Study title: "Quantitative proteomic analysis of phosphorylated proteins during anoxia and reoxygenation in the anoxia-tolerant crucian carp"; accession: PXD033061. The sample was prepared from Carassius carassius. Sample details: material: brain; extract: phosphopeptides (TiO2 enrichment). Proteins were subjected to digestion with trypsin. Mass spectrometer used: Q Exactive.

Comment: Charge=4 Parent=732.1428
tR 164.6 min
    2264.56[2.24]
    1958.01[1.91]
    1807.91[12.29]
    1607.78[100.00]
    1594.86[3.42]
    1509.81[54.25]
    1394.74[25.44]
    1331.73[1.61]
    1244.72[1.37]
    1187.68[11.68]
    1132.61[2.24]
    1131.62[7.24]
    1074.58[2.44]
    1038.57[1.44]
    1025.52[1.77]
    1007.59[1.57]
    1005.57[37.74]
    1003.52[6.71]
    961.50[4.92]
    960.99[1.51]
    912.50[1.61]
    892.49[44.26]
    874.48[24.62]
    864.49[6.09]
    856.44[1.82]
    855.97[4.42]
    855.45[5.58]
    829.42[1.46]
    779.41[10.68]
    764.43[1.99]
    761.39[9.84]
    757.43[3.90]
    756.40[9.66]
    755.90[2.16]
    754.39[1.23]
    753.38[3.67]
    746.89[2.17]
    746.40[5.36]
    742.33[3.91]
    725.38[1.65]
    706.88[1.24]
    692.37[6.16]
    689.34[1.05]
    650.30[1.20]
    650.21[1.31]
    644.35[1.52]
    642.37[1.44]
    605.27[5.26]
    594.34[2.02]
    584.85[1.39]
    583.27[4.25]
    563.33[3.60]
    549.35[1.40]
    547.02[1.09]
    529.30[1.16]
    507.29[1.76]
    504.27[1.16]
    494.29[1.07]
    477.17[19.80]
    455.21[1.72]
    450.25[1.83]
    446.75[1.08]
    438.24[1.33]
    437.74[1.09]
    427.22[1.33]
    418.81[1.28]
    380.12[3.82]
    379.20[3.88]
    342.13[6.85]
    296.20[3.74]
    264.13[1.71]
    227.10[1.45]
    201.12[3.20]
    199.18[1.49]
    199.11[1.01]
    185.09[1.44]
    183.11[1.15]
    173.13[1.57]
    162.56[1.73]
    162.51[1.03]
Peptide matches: {"LQAHIESIILSLPEDLQGILHKPPS[Phospho]P": "99%"}
Modified residues: phosphorylation on S25; Formula: C130H214N33O41P; Explained intensity: 77%; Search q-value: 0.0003; Neutral mass: 2924.542 Da
Peak assignments: 173.13 internal SI-CO, 183.11 internal SI-H2O, 185.09 y2-H3PO4, 199.11 internal PE-CO, 201.12 internal SI, 227.10 internal PE, 342.13 internal PED, 379.20 y4-H3PO4, 380.12 y3, 427.22 internal SLPE, 437.74 b8-H2O 2+, 446.75 b8 2+, 450.25 b4, 455.21 internal LPED, 477.17 y4, 494.29 b9-H2O 2+, 507.29 y5-H3PO4, 563.33 b5, 583.27 internal PEDLQ, 584.85 y11-H3PO4 2+, 594.34 b11-H2O 2+, 605.27 y5, 642.37 y12-H3PO4 2+, 644.35 y6-H3PO4, 692.37 b6, 706.88 y13-H3PO4 2+, 742.33 y6, 757.43 y7-H3PO4, 761.39 b7-H2O, 764.43 b14-NH3 2+, 779.41 b7, 864.49 a8, 874.48 b8-H2O, 892.49 b8, 960.99 y17 2+, 1005.57 b9, 1025.52 y9, 1187.68 b11-H2O, 1509.81 y14-H3PO4, 1607.78 y14, 1807.91 y16